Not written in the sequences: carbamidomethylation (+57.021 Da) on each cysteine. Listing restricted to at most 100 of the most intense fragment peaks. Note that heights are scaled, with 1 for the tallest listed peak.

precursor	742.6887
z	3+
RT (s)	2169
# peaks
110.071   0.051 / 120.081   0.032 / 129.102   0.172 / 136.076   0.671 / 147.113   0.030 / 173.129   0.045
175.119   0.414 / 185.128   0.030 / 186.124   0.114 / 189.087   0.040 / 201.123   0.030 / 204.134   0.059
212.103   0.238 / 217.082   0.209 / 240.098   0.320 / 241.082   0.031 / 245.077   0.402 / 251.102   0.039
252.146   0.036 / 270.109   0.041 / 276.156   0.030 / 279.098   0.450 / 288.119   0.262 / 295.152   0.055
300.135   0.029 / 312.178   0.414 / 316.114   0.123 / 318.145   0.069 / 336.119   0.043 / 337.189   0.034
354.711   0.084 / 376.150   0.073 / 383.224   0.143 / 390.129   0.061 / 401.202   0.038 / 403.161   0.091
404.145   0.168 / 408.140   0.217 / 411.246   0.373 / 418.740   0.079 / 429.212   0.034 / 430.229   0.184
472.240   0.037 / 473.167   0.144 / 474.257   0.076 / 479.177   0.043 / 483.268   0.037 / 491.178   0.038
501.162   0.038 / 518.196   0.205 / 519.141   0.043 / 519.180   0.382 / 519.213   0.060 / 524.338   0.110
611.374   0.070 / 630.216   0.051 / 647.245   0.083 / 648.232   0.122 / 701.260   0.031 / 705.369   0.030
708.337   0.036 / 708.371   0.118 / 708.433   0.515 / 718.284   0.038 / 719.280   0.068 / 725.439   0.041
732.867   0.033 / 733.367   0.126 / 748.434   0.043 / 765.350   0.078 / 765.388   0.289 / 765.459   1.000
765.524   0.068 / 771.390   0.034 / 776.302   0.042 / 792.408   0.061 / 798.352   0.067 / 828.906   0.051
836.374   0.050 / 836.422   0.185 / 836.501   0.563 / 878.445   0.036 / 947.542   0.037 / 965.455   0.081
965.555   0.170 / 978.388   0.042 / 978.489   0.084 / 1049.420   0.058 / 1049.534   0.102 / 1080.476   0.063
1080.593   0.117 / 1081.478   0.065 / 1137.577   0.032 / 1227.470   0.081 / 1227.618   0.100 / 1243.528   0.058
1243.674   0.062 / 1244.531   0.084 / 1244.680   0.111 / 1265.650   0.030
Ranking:
#1 [-17.0265]-QMWISKPEYDEAGPSIVHR 0.90
Mods: cyclisation to pyroglutamate on the N-terminus; Theoretical neutral mass: 2225.0575 Da; Matched intensity: 25%; Backbone bonds with an ion: 7 of 18; Taxon: Homo sapiens; Observed mass: 2225.044 Da; Order taken from the database: Q1-D10, P14-I16
Ion assignments: 110.071 imm. H; 136.076 imm. Y; 175.119 y1; 295.152 y2-NH3; 312.178 y2; 316.114 internal-DEA; 354.711 y6++; 383.224 y7++; 390.129 internal-EYD-H2O; 408.140 internal-EYD; 411.246 y3; 418.740 y8++; 474.257 y9-H2O++; 479.177 internal-YDEA; 483.268 y9++; 836.422 b7-H2O; 965.455 b8-H2O; 1244.531 b10-NH3

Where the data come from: Sample: Homo sapiens. Sample details: clinical group: histologically normal; time: adult; material: adrenal gland; extract: SDS-PAGE gel protein fractionation; method: gel fractionation, LTQ Orbitrap Elite; fraction: 15. Precursors were fragmented using HCD.